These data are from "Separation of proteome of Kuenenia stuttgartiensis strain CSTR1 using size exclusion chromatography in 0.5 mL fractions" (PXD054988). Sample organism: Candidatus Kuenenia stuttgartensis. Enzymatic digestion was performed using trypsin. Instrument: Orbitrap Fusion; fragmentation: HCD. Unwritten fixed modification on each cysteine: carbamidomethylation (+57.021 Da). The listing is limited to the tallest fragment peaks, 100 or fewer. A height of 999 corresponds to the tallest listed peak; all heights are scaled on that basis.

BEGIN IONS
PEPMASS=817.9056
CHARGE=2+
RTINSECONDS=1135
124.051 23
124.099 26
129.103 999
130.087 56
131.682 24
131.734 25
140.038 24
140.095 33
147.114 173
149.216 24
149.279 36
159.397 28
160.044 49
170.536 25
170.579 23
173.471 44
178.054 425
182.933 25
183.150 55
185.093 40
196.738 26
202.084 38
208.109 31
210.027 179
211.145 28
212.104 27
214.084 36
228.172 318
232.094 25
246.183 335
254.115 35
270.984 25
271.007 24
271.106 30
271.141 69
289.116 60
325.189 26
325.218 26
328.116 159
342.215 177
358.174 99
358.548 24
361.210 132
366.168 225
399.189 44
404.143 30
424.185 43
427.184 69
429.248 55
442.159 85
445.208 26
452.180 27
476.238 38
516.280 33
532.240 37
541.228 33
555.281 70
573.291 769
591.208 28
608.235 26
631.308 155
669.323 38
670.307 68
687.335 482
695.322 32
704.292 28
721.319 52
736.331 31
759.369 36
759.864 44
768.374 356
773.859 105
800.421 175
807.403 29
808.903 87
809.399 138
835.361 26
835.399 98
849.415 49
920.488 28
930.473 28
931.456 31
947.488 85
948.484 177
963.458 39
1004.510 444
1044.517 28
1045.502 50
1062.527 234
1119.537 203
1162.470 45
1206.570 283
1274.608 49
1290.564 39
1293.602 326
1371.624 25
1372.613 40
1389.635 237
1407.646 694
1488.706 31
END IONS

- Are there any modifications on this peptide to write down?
  No, none.

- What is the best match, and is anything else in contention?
  VKNSSDGFINPDDVK (0.99)

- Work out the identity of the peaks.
  y1	147.114
y2	246.183
y3	361.210
y4	476.238
y5	573.291
y6	687.335
y7	800.421
y8	947.488
y9	1004.510
y10	1119.537
y11	1206.570
y12	1293.602
y13	1407.646
y14++	768.374
b2	228.172
b3	342.215
b4	429.248
b5	516.280
b6	631.308
b8	835.399
b9	948.484
b10	1062.527
b12	1274.608
b13	1389.635
b13++	695.322
b14	1488.706
y1-H2O	129.103
y1-NH3	130.087
y5-H2O	555.281
y6-H2O	669.323
y14-H2O++	759.369
y14-NH3++	759.864
b2-NH3	211.145
b3-NH3	325.189
b9-H2O	930.473
b9-NH3	931.456
b10-H2O	1044.517
b10-NH3	1045.502
b13-H2O	1371.624
b13-NH3	1372.613
a8	807.403
a9	920.488
precursor-H2O++	808.903
precursor-NH3++	809.399
internal-NS	202.084
internal-NP	212.104
internal-NSS-H2O	271.106
internal-NSS	289.116
internal-PDD	328.116
internal-NSSD	404.143
internal-PDDV	427.184
internal-NPDD	442.159

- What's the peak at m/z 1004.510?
  What appears at m/z 1004.510 is y9, namely the last 9 residues (GFINPDDVK), charge 1+.